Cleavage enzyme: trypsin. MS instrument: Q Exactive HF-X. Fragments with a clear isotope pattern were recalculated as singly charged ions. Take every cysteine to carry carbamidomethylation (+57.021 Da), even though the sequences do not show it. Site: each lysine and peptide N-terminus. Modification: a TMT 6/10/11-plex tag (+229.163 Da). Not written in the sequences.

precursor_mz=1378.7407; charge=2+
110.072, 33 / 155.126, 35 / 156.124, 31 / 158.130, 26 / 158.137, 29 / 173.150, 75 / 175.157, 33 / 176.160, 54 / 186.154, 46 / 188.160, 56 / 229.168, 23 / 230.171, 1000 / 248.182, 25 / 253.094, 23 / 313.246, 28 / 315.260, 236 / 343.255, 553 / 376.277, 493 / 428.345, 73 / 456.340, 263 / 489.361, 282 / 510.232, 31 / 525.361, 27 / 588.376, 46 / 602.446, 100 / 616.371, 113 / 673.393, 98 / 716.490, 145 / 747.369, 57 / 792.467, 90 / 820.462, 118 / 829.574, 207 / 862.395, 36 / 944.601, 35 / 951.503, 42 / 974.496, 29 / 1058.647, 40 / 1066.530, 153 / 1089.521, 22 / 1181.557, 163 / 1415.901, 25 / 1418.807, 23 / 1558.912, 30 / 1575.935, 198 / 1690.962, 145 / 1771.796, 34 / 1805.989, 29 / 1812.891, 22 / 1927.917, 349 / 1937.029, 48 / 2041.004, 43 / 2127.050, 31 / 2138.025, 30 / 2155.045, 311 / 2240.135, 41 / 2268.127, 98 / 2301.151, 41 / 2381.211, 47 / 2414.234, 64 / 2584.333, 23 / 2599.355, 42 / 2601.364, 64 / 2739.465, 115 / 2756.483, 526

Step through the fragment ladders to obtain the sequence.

The neutral mass calculated from the precursor m/z 1378.7407 and charge 2+ is 2755.467 Da.

y ions: C-terminus first, starting mass water plus a proton (19.018):
y1 376.277: +357.259 = K(+229.16)
y2 489.361: +113.084 = L/I
y3 602.446: +113.085 = L/I
y4 716.490: +114.044 = N
y5 829.574: +113.084 = L/I
y6 944.601: +115.027 = D
y7 1058.647: +114.046 = N
y8 1415.901: +357.254 = K(+229.16)
y9 1575.935: +160.034 = C(+57.02)
y10 1690.962: +115.027 = D
y11 1805.989: +115.027 = D
y12 1937.029: +131.040 = M
y ion 2301.151: +364.122 = a gap of unknown composition
y ion 2414.234: +113.083 = L/I
From the end of the y ladder to the whole peptide (MH+): 342.24 = L/I with the terminal +229.16

Take a proton (1.007) as the start and read the b series from the N-terminus:
b1 343.255: +342.248 = L/I with the terminal +229.16
b2 456.340: +113.085 = L/I
b3 616.371: +160.031 = C(+57.02)
b4 673.393: +57.022 = G
b5 820.462: +147.069 = F
b6 951.503: +131.041 = M
b7 1066.530: +115.027 = D
b8 1181.557: +115.027 = D
b ion 1812.891: +631.334 = a gap of unknown composition
b ion 1927.917: +115.026 = D
b ion 2041.004: +113.087 = L/I
b ion 2155.045: +114.041 = N
b ion 2268.127: +113.082 = L/I
b ion 2381.211: +113.084 = L/I
Delta (MH+ - H2O - last b): 357.25 = K(+229.16)

The match is the peptide LICGFMDDCKNDINILK. Its calculated mass is 2755.468 Da. Note that the steps do not separate L from I.

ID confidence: 99%
Identified fragments:
230.171	whole tag
315.260	a1
343.255	b1
376.277	y1
428.345	a2
456.340	b2
489.361	y2
588.376	a3
602.446	y3
616.371	b3
673.393	b4
716.490	y4
747.369	int. DCKN
792.467	a5
820.462	b5
829.574	y5
944.601	y6
951.503	b6
1058.647	y7
1066.530	b7
1181.557	b8
1415.901	y8
1558.912	y9-NH3
1575.935	y9
1690.962	y10
1805.989	y11
1812.891	b11
1927.917	b12
1937.029	y12
2041.004	b13
2127.050	a14
2138.025	b14-NH3
2155.045	b14
2240.135	a15
2268.127	b15
2301.151	y15
2381.211	b16
2414.234	y16
2756.483	prec